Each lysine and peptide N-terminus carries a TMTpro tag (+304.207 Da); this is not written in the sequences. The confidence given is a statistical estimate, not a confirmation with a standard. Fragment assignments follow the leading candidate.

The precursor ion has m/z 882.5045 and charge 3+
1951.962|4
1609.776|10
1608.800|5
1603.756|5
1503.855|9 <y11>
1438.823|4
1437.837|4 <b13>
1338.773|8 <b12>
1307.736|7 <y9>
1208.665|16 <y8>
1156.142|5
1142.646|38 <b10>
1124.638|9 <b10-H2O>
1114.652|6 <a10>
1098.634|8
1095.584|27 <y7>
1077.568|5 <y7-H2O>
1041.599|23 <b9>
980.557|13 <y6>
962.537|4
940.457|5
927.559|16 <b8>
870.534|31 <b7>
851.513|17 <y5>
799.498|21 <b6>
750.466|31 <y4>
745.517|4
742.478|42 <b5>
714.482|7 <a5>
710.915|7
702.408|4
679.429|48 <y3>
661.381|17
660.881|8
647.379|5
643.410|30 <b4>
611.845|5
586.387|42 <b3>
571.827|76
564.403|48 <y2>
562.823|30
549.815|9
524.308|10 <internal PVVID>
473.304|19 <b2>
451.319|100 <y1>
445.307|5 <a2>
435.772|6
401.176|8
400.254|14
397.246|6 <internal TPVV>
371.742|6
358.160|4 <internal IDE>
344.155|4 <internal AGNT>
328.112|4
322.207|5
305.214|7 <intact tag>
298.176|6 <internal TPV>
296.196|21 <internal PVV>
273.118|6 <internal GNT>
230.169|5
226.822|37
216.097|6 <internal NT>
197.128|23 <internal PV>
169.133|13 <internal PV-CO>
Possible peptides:
- PAIGVGAGNTPVVIDETADIK | near certain
Calculated monoisotopic mass: 2644.4933 Da
Precursor neutral mass: 2644.492 Da
Order not shown by the fragments: P1-A2, P11-V12

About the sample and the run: The peptides come from proteins digested with trypsin. Instrument of acquisition: Orbitrap Fusion Lumos.